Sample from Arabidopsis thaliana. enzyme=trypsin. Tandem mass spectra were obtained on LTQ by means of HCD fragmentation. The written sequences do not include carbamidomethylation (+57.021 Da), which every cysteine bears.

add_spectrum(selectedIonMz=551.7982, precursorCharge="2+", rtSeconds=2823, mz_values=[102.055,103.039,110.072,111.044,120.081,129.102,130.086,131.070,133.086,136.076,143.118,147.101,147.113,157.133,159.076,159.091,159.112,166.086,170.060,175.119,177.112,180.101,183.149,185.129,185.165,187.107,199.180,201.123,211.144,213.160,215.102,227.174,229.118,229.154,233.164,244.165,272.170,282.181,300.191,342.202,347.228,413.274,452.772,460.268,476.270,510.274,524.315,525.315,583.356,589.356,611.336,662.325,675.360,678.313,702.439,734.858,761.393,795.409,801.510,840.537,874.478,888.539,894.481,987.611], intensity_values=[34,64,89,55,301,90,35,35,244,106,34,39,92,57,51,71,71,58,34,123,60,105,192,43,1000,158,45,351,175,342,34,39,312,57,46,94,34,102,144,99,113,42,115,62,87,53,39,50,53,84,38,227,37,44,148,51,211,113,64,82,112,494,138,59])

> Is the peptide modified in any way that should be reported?
The answer is no.

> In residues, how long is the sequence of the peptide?
It has 9 residues.

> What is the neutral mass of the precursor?
1101.582 Da, where the mass equals 2 times (m/z − 1.00728).

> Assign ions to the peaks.
175.12 y_1 +R, 460.27 y_3 +VW, 662.33 y_5 +SD, 761.39 y_6 +V, 874.48 y_7 +L, 229.12 b_2 +DL, 342.20 b_3 +L, 201.12 a_2, 282.18 internal LVS-H2O, 300.19 internal LVS, 413.27 internal LLVS, 159.09 immonium W

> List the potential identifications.
DLLVSDVWR
Confidence: 0.98

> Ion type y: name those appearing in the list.
y1, y3, y5, y6 and y7.

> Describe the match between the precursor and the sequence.
With a calculated m/z of 551.7982, the error comes to 0.0 ppm.

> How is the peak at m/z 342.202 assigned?
Peak m/z 342.202 -> b_3: the first 3 residues (DLL), charge 1+.

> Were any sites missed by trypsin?
None present.